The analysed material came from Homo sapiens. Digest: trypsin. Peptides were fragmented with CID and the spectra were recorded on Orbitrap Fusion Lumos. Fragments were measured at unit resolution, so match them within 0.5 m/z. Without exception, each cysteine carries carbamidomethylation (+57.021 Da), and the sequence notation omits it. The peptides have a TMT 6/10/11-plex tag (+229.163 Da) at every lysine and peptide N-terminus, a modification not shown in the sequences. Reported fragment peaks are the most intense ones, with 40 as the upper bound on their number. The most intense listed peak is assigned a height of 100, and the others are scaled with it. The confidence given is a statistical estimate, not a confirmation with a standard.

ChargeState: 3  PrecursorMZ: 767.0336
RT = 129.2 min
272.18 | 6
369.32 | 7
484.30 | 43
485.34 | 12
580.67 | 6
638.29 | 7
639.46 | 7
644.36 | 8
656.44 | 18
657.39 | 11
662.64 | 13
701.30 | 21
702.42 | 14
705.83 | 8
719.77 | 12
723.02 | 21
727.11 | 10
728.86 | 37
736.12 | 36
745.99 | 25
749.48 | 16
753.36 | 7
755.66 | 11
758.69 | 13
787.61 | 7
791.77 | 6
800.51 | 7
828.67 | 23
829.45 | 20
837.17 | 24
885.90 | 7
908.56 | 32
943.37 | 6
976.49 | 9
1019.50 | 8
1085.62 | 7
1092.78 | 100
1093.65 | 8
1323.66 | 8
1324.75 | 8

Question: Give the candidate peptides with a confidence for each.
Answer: LITVMCNDFFQGCPDRP, very strong, 99%

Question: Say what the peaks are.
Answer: 272.18: y(2), 369.32: y(3)-H2O, 484.30: y(4), 485.34: y(4) 13C, 639.46: b(4)-NH3, 644.36: y(5), 656.44: b(4), 662.64: b(9)++, 701.30: y(6), 727.11: b(10)-H2O++, 736.12: b(10)++, 787.61: b(5), 828.67: b(12)++, 829.45: y(7), 908.56: b(13)++, 976.49: y(8), 1092.78: b(16)++, 1323.66: b(9), 1324.75: b(9) 13C

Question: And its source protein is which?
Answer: Protein S100-A2 (S100A2, P29034), residues 82 to 98.

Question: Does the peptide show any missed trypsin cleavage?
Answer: Missed sites: 0.

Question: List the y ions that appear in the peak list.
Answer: y2, y4, y5, y6, y7 and y8.